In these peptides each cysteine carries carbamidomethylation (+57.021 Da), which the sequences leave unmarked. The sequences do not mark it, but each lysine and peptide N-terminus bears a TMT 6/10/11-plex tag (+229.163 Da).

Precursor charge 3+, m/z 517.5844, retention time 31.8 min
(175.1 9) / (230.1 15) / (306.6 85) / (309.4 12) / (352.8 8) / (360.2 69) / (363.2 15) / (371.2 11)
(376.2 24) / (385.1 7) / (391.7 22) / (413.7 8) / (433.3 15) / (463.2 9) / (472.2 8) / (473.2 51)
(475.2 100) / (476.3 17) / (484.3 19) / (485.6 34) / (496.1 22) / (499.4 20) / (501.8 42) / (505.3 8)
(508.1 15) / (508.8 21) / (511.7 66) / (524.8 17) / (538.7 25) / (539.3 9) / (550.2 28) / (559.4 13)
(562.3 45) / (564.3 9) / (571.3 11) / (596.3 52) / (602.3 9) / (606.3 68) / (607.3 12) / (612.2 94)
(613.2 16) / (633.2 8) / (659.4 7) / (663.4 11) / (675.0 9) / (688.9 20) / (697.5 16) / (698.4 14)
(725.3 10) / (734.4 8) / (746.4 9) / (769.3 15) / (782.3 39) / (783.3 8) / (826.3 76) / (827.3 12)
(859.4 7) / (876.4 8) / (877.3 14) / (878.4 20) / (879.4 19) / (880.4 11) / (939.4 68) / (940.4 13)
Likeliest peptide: MNMYGLHDGQR 0.99
Calculated mass: 1549.7333 Da
Mass error: -1.2 ppm
Share of listed intensity explained: 61%
Bond coverage: 6 of 10
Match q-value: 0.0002
Neutral mass: 1549.731 Da
Order taken from the database: M1-M3, H7-D8, G9-Q10
Fragment ions: 175.1 [y1] | 306.6 [y5^2+] | 360.2 [y3] | 363.2 [y6^2+] | 385.1 [b4^2+] | 391.7 [y7^2+] | 413.7 [b5^2+] | 473.2 [y8^2+] | 475.2 [y4 or b2] | 511.7 [prec-18^3+] | 538.7 [y9^2+ or b7^2+] | 596.3 [b8^2+ or y10^2+] | 606.3 [b3] | 607.3 [b3 iso1] | 612.2 [y5] | 613.2 [y5 iso1] | 688.9 [b10^2+] | 725.3 [y6] | 769.3 [b4] | 782.3 [y7] | 783.3 [y7 iso1] | 826.3 [b5] | 827.3 [b5 iso1] | 939.4 [b6] | 940.4 [b6 iso1]

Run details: The sample was obtained from Homo sapiens. Brain capillaries lysed in DDM buffer, sonicated, reduced/alkylated, TCA-precipitated, LysC/trypsin digested, TMT 10-plex labelled, pooled, high-pH reversed-phase fractionated into 8 fractions; LC-MS2/MS3 on Orbitrap Fusion. The protein sample was treated with trypsin for digestion. How were the spectra acquired? On Orbitrap Fusion, using CID. Expect fragment mass errors of up to 0.5 m/z.